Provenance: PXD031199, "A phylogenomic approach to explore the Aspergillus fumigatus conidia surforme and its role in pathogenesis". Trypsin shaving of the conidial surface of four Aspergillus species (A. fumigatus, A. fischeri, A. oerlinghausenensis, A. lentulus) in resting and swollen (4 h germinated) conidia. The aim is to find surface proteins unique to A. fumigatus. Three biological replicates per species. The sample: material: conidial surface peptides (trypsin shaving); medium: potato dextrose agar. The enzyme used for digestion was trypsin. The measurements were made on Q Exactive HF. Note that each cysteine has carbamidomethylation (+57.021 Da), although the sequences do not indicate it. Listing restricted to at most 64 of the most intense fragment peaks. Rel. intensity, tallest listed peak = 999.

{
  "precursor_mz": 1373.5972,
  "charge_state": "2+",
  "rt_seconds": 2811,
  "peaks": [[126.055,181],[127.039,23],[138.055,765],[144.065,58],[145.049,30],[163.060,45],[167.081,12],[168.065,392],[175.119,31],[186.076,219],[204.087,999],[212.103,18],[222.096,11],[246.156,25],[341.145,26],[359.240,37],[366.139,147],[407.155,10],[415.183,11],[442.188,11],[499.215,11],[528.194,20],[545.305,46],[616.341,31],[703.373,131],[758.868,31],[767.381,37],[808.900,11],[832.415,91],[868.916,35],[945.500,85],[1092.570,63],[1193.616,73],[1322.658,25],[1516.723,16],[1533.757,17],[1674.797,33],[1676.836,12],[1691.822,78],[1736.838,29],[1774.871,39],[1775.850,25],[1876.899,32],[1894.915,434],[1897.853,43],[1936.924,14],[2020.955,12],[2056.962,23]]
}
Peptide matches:
#1 ASPN(HexNAc2Hex4)ETFLESAGEIAR: 90%
Modified residues: an N-glycan of composition HexNAc2Hex4 on N4; Theoretical neutral mass: 2745.1863 Da; Precursor error: -2.3 ppm; Intensity explained: 86%; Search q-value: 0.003; Observed mass: 2745.180 Da
Peak annotations: oxonium HexNAc fragment = 138.055; oxonium HexNAc fragment = 144.065; oxonium HexNAc-2H2O = 168.065; y1 = 175.119; oxonium HexNAc-H2O = 186.076; oxonium HexNAc = 204.087; int. PN = 212.103; y2 = 246.156; int. PNE = 341.145; y3 = 359.240; oxonium HexHexNAc = 366.139; b5 = 499.215; oxonium Hex2HexNAc = 528.194; y5 = 545.305; y6 = 616.341; y7 = 703.373; y14-NH3^2+ = 758.868; y14^2+ = 767.381; y8 = 832.415; y9 = 945.500; y10 = 1092.570; y11 = 1193.616; y12 = 1322.658; y14-NH3 = 1516.723; y14 = 1533.757; Y0 = 1691.822; Y1 = 1894.915